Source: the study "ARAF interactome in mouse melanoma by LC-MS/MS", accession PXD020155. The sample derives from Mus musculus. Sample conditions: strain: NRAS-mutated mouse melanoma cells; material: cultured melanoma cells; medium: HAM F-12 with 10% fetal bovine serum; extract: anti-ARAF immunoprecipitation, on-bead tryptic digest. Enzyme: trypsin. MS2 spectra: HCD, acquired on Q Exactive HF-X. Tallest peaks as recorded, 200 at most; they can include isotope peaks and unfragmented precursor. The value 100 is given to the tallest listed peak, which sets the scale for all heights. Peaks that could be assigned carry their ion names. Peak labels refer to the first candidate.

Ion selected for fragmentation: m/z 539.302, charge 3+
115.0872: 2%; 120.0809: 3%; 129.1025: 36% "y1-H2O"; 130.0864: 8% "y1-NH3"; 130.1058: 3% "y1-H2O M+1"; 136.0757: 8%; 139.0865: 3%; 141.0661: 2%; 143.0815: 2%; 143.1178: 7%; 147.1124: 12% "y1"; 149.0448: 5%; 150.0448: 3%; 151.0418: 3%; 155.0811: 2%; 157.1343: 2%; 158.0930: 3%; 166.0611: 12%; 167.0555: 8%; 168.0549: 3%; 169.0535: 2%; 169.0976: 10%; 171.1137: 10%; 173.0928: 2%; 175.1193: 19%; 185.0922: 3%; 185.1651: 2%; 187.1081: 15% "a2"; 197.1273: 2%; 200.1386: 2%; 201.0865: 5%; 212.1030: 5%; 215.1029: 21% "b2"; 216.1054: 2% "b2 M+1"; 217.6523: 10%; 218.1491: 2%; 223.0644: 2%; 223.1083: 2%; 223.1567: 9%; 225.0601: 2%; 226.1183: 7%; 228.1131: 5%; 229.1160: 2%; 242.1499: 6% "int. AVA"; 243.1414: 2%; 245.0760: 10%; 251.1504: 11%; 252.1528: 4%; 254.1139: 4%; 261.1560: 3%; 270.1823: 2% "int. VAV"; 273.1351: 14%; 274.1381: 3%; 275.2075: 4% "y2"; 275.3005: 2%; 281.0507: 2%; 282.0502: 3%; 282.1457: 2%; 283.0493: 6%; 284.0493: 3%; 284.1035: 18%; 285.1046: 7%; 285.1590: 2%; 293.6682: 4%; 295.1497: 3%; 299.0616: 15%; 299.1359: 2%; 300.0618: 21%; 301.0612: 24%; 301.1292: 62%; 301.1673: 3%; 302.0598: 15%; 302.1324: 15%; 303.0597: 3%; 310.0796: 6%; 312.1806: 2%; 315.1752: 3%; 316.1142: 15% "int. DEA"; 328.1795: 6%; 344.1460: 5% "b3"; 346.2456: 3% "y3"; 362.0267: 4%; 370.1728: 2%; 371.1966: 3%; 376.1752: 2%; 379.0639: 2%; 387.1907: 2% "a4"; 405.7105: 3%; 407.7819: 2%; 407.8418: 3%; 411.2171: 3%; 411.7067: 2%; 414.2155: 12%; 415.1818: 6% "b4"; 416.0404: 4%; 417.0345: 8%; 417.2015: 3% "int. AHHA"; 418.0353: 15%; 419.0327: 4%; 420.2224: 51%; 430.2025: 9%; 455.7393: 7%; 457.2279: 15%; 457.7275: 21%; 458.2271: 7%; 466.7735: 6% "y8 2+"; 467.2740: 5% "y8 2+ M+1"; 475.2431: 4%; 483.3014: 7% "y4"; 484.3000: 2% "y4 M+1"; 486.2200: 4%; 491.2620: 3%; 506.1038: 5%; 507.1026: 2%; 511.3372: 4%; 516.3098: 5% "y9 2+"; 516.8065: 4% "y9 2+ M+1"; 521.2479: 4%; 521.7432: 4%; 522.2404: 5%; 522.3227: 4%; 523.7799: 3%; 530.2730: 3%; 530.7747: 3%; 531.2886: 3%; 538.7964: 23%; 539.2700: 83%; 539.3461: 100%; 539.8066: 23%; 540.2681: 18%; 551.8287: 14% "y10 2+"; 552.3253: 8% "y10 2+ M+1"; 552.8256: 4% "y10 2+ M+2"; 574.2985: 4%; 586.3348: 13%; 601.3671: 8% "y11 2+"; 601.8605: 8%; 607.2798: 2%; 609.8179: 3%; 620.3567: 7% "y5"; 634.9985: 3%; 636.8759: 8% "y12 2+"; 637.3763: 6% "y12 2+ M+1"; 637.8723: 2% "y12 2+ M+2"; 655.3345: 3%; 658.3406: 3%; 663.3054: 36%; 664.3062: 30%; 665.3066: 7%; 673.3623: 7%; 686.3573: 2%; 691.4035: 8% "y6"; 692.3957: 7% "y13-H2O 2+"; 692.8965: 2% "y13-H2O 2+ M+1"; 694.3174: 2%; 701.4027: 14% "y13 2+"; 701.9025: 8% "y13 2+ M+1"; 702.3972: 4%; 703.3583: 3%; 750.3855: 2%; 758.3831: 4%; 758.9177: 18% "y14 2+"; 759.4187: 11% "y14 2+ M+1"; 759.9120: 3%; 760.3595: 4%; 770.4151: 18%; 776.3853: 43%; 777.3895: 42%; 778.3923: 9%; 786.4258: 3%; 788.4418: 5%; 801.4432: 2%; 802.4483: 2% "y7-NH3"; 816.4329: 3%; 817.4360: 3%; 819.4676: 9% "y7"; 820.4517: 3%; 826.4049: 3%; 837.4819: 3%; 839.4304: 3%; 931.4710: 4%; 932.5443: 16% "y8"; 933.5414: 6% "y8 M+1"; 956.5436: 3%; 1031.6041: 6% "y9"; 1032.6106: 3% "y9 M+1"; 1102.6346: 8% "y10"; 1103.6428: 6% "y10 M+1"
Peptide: VDEAVAVLQAHHAKK
Assignment confidence: near certain
Other contenders: none found
Molecular formula: C71H118N22O21; Theoretical neutral mass: 1614.8842 Da; Intensity explained: 23%; Bond coverage: 14 of 14; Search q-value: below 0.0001; Protein: Polyadenylate-binding protein (Pabpc4, Q6PHQ9); Residues: 632-646; Organism: Mus musculus; Residues the ladder does not order: none
Likely also present: YHLGMYHR, 2+, precursor 538.76. Ions: 175.1193 y1, 301.1292 b2, 312.1806 y2, 414.2155 b3, 475.2431 y3, 663.3054 y5, 776.3853 y6